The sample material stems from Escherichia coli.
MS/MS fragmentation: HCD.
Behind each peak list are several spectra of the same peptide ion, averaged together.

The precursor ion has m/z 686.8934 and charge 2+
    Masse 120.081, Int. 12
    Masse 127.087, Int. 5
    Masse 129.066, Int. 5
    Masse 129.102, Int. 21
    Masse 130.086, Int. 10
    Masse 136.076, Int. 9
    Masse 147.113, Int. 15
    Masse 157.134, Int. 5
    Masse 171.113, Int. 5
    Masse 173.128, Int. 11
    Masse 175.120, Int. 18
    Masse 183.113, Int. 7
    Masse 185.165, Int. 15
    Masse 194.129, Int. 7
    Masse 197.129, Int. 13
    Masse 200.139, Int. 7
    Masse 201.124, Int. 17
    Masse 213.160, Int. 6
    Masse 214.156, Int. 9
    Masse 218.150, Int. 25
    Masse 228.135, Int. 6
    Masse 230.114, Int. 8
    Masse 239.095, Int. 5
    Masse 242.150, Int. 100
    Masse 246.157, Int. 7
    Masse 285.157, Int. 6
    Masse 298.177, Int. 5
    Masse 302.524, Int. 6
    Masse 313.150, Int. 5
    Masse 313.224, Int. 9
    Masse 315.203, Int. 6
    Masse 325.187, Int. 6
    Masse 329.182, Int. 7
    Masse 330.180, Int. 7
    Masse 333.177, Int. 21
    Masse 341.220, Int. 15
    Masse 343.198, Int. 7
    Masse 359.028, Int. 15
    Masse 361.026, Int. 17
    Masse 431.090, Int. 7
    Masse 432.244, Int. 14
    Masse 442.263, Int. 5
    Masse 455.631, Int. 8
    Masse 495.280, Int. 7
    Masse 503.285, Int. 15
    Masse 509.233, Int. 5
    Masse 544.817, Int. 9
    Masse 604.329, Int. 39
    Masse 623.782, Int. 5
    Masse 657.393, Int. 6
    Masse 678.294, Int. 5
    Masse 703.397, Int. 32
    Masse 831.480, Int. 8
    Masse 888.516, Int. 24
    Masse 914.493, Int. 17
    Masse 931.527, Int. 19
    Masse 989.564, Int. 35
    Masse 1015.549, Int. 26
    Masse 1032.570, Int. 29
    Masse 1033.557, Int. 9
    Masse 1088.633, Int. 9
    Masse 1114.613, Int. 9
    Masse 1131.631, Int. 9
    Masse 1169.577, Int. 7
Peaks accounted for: 129.066 b2, 129.102 y1-H2O, 130.086 y1-NH3, 147.113 y1, 171.113 int AV, 185.165 int IV-CO, 200.139 y2-H2O, 201.124 y2-NH3, 213.160 int IV, 214.156 a3, 218.150 y2, 242.150 b3, 313.224 a4, 330.180 int T(carb)GK, 333.177 y3, 341.220 b4, 343.198 y7-H2O++, 432.244 y4, 503.285 y5, 604.329 y6, 703.397 y7, 888.516 y9, 1015.549 y10-NH3, 1032.570 y10, 1033.557 y10 M+1, 1114.613 y11-NH3, 1131.631 y11
Candidates:
- GAIVT(carb)GKVTAVDAK (firm)
Modifications: carbamylation on T5
Elemental formula: C59H105N17O20
Protein match: Small ribosomal subunit protein bS1 (rpsA, P0AG67)
Residues: 451-464
Residues the ladder does not order: G1-A2, G6-K7